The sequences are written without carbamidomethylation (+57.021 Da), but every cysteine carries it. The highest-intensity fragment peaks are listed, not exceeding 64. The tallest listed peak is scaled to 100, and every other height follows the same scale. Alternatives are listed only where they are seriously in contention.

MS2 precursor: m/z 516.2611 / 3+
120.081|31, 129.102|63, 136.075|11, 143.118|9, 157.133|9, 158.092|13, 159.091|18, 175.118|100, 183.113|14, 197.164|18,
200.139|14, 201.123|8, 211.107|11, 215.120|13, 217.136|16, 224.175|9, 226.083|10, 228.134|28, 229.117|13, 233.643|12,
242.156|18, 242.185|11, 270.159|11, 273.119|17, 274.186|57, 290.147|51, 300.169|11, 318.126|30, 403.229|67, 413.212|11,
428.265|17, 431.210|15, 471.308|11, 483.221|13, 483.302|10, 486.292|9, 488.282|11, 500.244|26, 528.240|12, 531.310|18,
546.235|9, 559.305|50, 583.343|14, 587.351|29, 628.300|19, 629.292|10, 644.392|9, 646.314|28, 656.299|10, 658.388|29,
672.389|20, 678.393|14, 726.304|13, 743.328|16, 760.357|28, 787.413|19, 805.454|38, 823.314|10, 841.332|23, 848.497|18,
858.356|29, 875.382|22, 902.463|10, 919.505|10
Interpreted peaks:
| m/z | ion |
|---|---|
| 175.12 | y1 +R |
| 290.15 | y2 +D |
| 403.23 | y3 +L |
| 646.31 | y5 +EN |
| 760.36 | y6 +N |
| 875.38 | y7 +D |
| 242.19 | b2 +KI |
| 428.27 | b3 +W |
| 559.31 | b4 +M |
| 672.39 | b5 +L |
| 787.41 | b6 +D |
| 158.09 | y1-NH3 |
| 273.12 | y2-NH3 |
| 500.24 | y4-NH3 |
| 628.30 | y5-H2O |
| 629.29 | y5-NH3 |
| 743.33 | y6-NH3 |
| 858.36 | y7-NH3 |
| 224.18 | b2-H2O |
| 531.31 | a4 |
| 644.39 | a5 |
| 201.12 | LD-CO internal |
| 229.12 | LD internal |
| 300.17 | IW internal |
| 318.13 | WM internal |
| 431.21 | IWM internal |
| 546.24 | WMLD internal |
| 159.09 | imm. W |
Interpretation: KIWMLDNENLDR
Probability: 99%
Close rivals: none
Modifications: none; Error: +0.3 ppm; Matched intensity: 52%; Bond coverage: 9 of 11; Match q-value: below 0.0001; Measured neutral mass: 1545.761 Da
Probably co-isolated: LNFAVVDVR (2+), giving b2 228.13, y2 274.19, y4 488.28, y5 587.35, y6 658.39, y7 805.45

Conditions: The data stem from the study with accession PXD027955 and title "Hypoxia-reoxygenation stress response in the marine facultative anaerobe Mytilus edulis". Source organism: Mytilus edulis. Sample details: material: digestive gland mitochondria; extract: phosphoprotein enrichment; treatment: hypoxia-reoxygenation (10 min anoxia, 15 min reoxygenation). Digestion protease: trypsin. Instrument = Q Exactive.